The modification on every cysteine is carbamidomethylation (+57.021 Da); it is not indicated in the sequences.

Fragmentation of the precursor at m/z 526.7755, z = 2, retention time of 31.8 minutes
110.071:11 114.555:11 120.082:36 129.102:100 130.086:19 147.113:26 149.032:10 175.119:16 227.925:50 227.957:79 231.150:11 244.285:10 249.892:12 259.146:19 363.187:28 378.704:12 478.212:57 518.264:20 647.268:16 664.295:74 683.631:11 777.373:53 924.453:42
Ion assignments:
y1: 147.113
y3: 363.187
y4: 478.212
y5: 664.295
y6: 777.373
y7: 924.453
y1-H2O: 129.102
y1-NH3: 130.086
y5-NH3: 647.268
b2-NH3: 259.146
precursor-NH3(2+): 518.264
F immonium: 120.082
Proposed peptides:
1. KFIWN[Deamidated]SEK, 95%
Modified residues: deamidation on N5
Theoretical neutral mass: 1051.5338 Da
Explained intensity: 68%
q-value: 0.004

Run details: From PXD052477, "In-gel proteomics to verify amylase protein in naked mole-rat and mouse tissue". The study covers Mus musculus and Heterocephalus glaber. Conditions of this sample: extract: in-gel tryptic digest. Peptides were generated by digestion with trypsin. The instrument was Orbitrap Exploris 480, and the fragmentation method was HCD.